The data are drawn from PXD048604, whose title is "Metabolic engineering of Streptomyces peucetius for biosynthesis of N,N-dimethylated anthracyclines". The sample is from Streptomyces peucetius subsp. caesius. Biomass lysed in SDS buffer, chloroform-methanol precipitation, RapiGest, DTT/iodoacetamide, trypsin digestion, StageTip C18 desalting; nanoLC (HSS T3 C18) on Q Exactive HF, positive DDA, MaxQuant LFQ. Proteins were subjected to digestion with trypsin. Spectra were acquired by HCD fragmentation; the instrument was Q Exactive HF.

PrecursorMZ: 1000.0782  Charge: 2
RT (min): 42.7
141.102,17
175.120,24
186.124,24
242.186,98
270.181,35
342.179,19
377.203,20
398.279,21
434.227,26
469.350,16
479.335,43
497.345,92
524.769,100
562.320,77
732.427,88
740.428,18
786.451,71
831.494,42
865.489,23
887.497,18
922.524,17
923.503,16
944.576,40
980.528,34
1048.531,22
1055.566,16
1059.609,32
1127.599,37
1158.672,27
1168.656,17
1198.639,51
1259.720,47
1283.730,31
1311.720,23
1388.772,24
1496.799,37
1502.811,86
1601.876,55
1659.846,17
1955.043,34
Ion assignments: 377.20 is y3, 562.32 is y4, 732.43 is y6, 831.49 is y7, 944.58 is y8, 1059.61 is y9, 1158.67 is y10, 1259.72 is y11, 1388.77 is y12, 1502.81 is y13, 1601.88 is y14, 865.49 is y15++, 270.18 is b3, 398.28 is b4, 497.35 is b5, 740.43 is b7, 1055.57 is b10, 1168.66 is b11, 479.34 is b5-H2O, 242.19 is a3, 469.35 is a5
Proposed peptides:
1. GVLKVNETVDIVGIK[Carbamidomethyl]TEK | 0.60
2. GVLKVNETVDIVGIKTE[Carbamidomethyl]K | 0.10
3. GVLKVNETVDIVGIKTEK[Carbamidomethyl] | 0.05
Same sequence; the site is what is uncertain.
Observed mass: 1998.142 Da